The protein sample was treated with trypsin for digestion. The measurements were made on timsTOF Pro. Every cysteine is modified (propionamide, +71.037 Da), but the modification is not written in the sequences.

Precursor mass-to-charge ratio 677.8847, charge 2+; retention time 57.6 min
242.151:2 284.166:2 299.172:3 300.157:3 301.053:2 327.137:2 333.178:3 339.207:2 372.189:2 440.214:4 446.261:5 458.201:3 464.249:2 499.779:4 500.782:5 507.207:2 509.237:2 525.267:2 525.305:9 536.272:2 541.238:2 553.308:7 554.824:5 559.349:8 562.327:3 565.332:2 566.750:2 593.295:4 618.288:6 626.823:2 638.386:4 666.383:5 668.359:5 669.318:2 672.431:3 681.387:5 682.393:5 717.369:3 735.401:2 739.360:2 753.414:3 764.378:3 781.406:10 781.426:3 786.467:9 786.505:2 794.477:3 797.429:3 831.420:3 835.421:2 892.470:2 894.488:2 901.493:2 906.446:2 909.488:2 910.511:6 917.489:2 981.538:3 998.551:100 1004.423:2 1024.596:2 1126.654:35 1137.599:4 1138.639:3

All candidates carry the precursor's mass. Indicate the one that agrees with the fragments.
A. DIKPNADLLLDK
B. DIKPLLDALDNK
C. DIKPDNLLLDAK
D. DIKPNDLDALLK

DIKPDNLLLDAK, labeled C. b and y ions with a match: 4 for A, 4 for B, 11 for C and 6 for D.

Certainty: 99%
Assigned peaks: y3 (333.178) | y4 (446.261) | y5 (559.349) | y6 (672.431) | y7 (786.467) | y8 (901.493) | y9 (998.551) | y9^2 (499.779) | y10 (1126.654) | b8 (909.488) | b10 (1137.599) | y9-NH3 (981.538) | y10-H2O^2 (554.824) | b3-H2O (339.207) | b8-NH3 (892.470) | internal LDA (300.157) | internal PDNL (440.214) | internal PDNLLL (666.383)